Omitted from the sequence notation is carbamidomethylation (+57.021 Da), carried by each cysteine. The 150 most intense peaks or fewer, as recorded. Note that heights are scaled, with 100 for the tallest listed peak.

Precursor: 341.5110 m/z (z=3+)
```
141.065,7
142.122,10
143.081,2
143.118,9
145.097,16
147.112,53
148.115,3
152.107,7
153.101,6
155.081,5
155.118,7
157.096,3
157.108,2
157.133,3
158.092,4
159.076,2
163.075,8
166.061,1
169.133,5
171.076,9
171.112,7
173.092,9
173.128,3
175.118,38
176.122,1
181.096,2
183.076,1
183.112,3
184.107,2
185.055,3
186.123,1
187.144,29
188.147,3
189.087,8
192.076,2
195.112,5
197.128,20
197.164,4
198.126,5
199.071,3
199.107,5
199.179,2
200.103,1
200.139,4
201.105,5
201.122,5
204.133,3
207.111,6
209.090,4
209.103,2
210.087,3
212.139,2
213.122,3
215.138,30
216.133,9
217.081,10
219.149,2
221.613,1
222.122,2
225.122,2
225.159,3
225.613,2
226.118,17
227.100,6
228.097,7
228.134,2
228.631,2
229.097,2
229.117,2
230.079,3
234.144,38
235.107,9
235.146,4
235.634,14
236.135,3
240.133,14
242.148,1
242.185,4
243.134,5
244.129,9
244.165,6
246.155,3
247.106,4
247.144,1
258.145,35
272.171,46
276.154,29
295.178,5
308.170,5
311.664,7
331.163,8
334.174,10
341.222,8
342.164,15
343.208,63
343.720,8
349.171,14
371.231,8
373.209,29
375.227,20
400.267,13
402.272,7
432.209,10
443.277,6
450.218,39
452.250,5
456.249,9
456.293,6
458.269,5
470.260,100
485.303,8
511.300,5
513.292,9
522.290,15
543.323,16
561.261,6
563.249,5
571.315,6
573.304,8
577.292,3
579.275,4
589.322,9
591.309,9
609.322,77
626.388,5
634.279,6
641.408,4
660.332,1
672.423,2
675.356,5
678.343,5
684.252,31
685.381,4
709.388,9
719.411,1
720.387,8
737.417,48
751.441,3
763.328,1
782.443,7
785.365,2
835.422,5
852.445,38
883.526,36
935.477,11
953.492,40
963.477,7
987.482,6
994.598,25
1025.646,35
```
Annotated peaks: 147.112 = y1; 234.144 = y2; 349.171 = y3; 450.218 = y4; 225.613 = y4(2+); 242.185 = b2; 371.231 = b3; 573.304 = b5; 216.133 = y2-18; 331.163 = y3-18; 432.209 = y4-18; 563.249 = y5-18; 634.279 = y6-18; 763.328 = y7-18; 225.159 = b2-17; 213.122 = b4-17(2+); 148.115 = y1+i; 235.146 = y2+i
Top candidate: KLEAMTN(deam)SK
Reliability: highly likely
Close rivals: n/a
Mods: deamidation on N7
Chemical formula: C42H75N11O16S
Precursor mass error: -0.2 ppm
Matched intensity: 14%
Backbone bonds with an ion: 6 of 8
From protein: Vinculin (VCL, P18206)
Taxon: Homo sapiens
Measured neutral mass: 1021.511 Da

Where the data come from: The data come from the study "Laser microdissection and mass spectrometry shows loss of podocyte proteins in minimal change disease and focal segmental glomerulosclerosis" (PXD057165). The sample under study is from Homo sapiens. Sample conditions: material: kidney glomeruli (laser-microdissected, FFPE biopsy); clinical group: membranous nephropathy. Protein digestion was performed with trypsin. Measurements were performed with Q Exactive as the instrument.